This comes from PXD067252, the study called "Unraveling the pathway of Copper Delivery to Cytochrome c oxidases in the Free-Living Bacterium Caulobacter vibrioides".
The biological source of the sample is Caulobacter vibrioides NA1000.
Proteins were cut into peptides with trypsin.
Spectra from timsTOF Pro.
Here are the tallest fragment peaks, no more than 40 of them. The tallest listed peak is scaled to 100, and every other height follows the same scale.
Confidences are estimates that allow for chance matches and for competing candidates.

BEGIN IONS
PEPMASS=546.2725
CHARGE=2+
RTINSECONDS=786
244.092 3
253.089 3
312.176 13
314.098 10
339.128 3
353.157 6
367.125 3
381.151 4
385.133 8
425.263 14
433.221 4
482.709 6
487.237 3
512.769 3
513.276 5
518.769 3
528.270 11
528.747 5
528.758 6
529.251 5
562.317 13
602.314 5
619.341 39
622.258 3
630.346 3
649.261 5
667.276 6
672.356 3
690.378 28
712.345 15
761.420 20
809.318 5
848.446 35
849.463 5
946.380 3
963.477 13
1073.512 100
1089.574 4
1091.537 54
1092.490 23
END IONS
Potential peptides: {"QDSAAGHLHR": 0.99}
Modified residues: none; Chemical formula: C44H70N18O15; Cleavages seen: 8 of 9; Protein match: Membrane spanning protein (CCNA_00228, A0A0H3C4R7); Protein positions: 4-13; Observed mass: 1090.530 Da; Termini: one end was not made by the enzyme
Peak annotations:
ion	m/z
b2	244.092
y2	312.176
b3-NH3	314.098
b4-NH3	385.133
y3	425.263
y4	562.317
y5-NH3	602.314
y5	619.341
b7-H2O	649.261
b7	667.276
y6	690.378
y7	761.420
y8	848.446
y9	963.477
parent	1091.537